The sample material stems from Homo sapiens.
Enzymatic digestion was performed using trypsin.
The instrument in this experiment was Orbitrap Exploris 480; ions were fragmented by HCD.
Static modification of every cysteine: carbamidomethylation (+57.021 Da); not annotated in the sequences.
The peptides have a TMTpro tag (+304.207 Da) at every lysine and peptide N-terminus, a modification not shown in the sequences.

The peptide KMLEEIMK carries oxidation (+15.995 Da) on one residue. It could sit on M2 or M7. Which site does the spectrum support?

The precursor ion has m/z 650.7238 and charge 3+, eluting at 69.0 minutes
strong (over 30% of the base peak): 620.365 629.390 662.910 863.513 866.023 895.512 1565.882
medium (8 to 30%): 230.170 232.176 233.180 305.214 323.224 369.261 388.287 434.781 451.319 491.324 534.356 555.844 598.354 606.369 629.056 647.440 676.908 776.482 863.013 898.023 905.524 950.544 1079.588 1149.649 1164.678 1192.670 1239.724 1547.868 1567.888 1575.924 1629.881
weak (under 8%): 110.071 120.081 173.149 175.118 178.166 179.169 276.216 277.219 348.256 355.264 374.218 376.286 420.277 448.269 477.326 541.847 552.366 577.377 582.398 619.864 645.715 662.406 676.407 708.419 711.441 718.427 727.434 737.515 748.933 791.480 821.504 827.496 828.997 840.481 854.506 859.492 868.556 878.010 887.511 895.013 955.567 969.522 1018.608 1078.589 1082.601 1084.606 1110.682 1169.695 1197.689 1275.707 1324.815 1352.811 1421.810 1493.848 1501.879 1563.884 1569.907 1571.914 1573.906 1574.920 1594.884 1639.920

Take b4^2+ at 555.844, b5^2+ at 620.365 and b6^2+ at 676.908: this evidence fits M7 and not M2. KMLEEIM(ox)K, modified at M7.

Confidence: high
Peak assignments:
305.214,cleaved tag
369.261,b1^2+
434.781,b2^2+
451.319,y1
491.324,b3^2+
534.356,y2-CH4SO
555.844,b4^2+
598.354,y2
620.365,b5^2+
629.390,prec-CH4SO^3+
647.440,y3-CH4SO
676.908,b6^2+
711.441,y3
737.515,b1
776.482,y4-CH4SO
840.481,y4
868.556,b2
905.524,y5-CH4SO
969.522,y5
1018.608,y6-CH4SO
1082.601,y6
1110.682,b4
1149.649,y7-CH4SO
1239.724,b5
1324.815,a6
1352.811,b6